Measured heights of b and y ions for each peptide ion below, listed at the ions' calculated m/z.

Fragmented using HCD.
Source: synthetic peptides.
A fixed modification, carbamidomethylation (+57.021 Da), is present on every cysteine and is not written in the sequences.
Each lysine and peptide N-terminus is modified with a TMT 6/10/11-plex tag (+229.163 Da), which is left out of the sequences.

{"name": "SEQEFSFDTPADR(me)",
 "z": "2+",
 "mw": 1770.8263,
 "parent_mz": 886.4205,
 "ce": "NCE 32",
 "m_z": [189.135, 304.162, 317.202, 375.199, 446.245, 472.251, 573.299, 574.303, 688.326, 703.346, 835.394, 850.414, 922.427, 937.446, 1069.495, 1084.515, 1198.537, 1199.542, 1300.589, 1326.596, 1468.679, 1583.706],
 "rel_int": [72, 2, 12, 2, 23, 15, 100, 25, 4, 25, 6, 16, 9, 12, 12, 5, 8, 64, 11, 6, 2, 15],
 "ion": ["y1", "y2", "b1", "y3", "b2", "y4", "y5", "b3", "y6", "b4", "y7", "b5", "y8", "b6", "y9", "b7", "y10", "b8", "b9", "y11", "b11", "b12"]}

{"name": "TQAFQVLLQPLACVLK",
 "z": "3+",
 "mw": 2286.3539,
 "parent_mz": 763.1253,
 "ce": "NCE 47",
 "m_z": [331.218, 376.276, 459.276, 489.360, 530.314, 588.428, 677.382, 748.459, 805.441, 819.496, 904.509, 932.580, 1017.593, 1029.633, 1130.677, 1258.736],
 "rel_int": [10, 40, 25, 36, 75, 14, 51, 14, 100, 14, 42, 5, 15, 11, 1, 1],
 "ion": ["b1", "y1", "b2", "y2", "b3", "y3", "b4", "y4", "b5", "y5", "b6", "y6", "b7", "y7", "b8", "b9"]}

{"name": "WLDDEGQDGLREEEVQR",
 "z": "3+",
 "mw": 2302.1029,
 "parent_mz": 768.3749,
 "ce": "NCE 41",
 "m_z": [175.119, 303.178, 402.246, 416.250, 473.241, 529.334, 529.783, 531.289, 558.294, 615.807, 644.361, 660.331, 679.837, 708.347, 757.875, 759.387, 772.869, 789.374, 822.397, 830.382, 886.918, 887.896, 888.430, 944.438, 945.452, 951.439, 1073.510, 1188.537, 1245.558],
 "rel_int": [100, 17, 44, 51, 2, 26, 2, 25, 89, 2, 45, 25, 2, 10, 2, 70, 20, 36, 4, 12, 6, 3, 20, 3, 12, 6, 11, 9, 6],
 "ion": ["y1", "y2", "y3", "b1", "y7++", "b2", "y8++", "y4", "y9++", "y10++", "b3", "y5", "y11++", "y12++", "b11++", "b4", "y13++", "y6", "b12++", "y14++", "b13++", "y15++", "b5", "y16++", "b6", "b14++", "b7", "b8", "b9"]}

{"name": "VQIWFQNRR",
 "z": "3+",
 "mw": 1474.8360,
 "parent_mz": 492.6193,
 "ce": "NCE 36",
 "m_z": [166.114, 175.119, 223.135, 287.164, 329.239, 331.220, 360.699, 445.263, 453.738, 457.297, 510.280, 570.381, 573.322, 574.310, 651.369, 720.390, 756.461, 903.529, 906.469, 1019.553, 1031.588, 1145.630],
 "rel_int": [2, 61, 2, 3, 27, 2, 6, 2, 6, 100, 4, 75, 5, 18, 8, 8, 22, 4, 4, 1, 2, 2],
 "ion": ["y2++", "y1", "y3++", "y4++", "b1", "y2", "y5++", "y3", "y6++", "b2", "y7++", "b3", "y4", "y8++", "b8++", "y5", "b4", "b5", "y6", "y7", "b6", "b7"]}

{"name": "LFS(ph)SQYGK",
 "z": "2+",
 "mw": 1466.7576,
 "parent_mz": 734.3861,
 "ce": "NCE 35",
 "m_z": [343.254, 376.276, 433.297, 490.323, 596.361, 724.419, 811.451, 872.412, 1035.475],
 "rel_int": [100, 26, 48, 38, 37, 10, 28, 4, 1],
 "ion": ["b1", "y1", "y2", "b2", "y3", "y4", "y5", "b5", "b6"]}

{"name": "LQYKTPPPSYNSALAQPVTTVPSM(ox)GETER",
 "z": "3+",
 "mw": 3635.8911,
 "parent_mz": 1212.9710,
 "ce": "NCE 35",
 "m_z": [175.119, 304.162, 343.254, 405.209, 461.700, 471.313, 496.321, 546.845, 591.273, 595.371, 634.376, 643.897, 735.940, 817.471, 825.341, 874.493, 918.009, 922.393, 953.527, 991.634, 1010.069, 1021.462, 1045.588, 1092.682, 1109.617, 1122.510, 1189.734, 1223.557, 1224.589, 1323.639, 1419.678, 1547.737, 1618.774, 1747.978],
 "rel_int": [14, 4, 14, 11, 3, 18, 8, 36, 8, 10, 10, 8, 21, 15, 3, 41, 62, 51, 71, 48, 45, 7, 29, 100, 15, 8, 5, 15, 8, 3, 49, 7, 7, 4],
 "ion": ["y1", "y2", "b1", "y3", "y8++", "b2", "b4++", "b5++", "y5", "b6++", "b3", "b7++", "b9++", "b10++", "y7", "b11++", "b12++", "y8", "b13++", "b4", "b14++", "y9", "b15++", "b5", "b16++", "y10", "b6", "y11", "y23++", "y25++", "y13", "y14", "y15", "b11"]}

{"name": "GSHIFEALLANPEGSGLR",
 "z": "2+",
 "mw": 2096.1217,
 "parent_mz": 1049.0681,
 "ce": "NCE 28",
 "m_z": [511.283, 624.367, 715.373, 900.478, 1197.659, 1473.770],
 "rel_int": [50, 100, 50, 100, 100, 50],
 "ion": ["b3", "b4", "y7", "b6", "y12", "y14"]}

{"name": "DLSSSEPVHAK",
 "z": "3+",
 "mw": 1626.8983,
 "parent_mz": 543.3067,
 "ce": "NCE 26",
 "m_z": [292.690, 342.224, 345.197, 376.276, 390.750, 447.313, 458.281, 545.313, 584.372, 585.819, 591.304, 626.822, 632.345, 642.361, 683.440, 719.377, 780.493, 848.420, 945.473, 1044.541],
 "rel_int": [100, 4, 3, 23, 73, 61, 2, 2, 45, 2, 40, 13, 6, 5, 5, 9, 7, 73, 3, 45],
 "ion": ["y3++", "y4++", "b1", "y1", "y5++", "y2", "b2", "b3", "y3", "y9++", "b9++", "b10++", "b4", "y10++", "y4", "b5", "y5", "b6", "b7", "b8"]}

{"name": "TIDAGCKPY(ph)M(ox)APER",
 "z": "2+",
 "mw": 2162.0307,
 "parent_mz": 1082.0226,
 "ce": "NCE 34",
 "m_z": [175.119, 304.162, 331.218, 401.214, 444.302, 472.251, 559.329, 602.842, 619.287, 630.366, 658.817, 687.387, 767.343, 772.883, 802.862, 847.418, 860.375, 881.919, 916.917, 959.369, 994.967, 1204.676, 1316.627, 1604.716],
 "rel_int": [36, 1, 32, 27, 20, 11, 100, 2, 2, 13, 1, 8, 2, 2, 21, 6, 2, 1, 2, 15, 3, 12, 1, 2],
 "ion": ["y1", "y2", "b1", "y3", "b2", "y4", "b3", "b7++", "y5", "b4", "y8++", "b5", "y10++", "b9++", "y11++", "b6", "y12++", "b11++", "y13++", "y7", "b13++", "b7", "y8", "y11"]}